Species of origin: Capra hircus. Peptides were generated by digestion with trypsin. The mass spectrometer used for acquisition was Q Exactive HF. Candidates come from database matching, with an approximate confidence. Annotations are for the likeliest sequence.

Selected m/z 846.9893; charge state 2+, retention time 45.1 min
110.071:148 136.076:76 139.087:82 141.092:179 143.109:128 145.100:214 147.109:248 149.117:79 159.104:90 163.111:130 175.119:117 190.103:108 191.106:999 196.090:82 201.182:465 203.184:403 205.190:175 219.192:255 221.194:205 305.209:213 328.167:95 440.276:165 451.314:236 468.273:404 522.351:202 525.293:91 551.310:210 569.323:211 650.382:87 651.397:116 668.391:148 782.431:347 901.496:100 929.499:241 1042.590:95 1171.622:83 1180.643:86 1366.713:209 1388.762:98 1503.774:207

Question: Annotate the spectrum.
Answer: 451.31 y1 +K(itraq8); 522.35 y2 +A; 651.40 y3 +E; 468.27 b1 +(itraq8)-Y; 569.32 b2 +T; 668.39 b3 +V; 782.43 b4 +N; 929.50 b5 +F; 1042.59 b6 +L; 1171.62 b7 +E; 551.31 b2-H2O; 650.38 b3-H2O; 440.28 a1; 136.08 Imm-Y; 305.21 tag ion

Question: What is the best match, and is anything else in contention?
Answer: (itraq8)-YTVNFLEAK(itraq8) (prob. 0.99)

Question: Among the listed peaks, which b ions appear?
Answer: b1, b2, b3, b4, b5, b6 and b7.

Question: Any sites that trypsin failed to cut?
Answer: It has none.

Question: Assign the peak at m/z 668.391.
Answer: The ion observed at m/z 668.391 is b3. It represents the first 3 residues (YTV), charge 1+.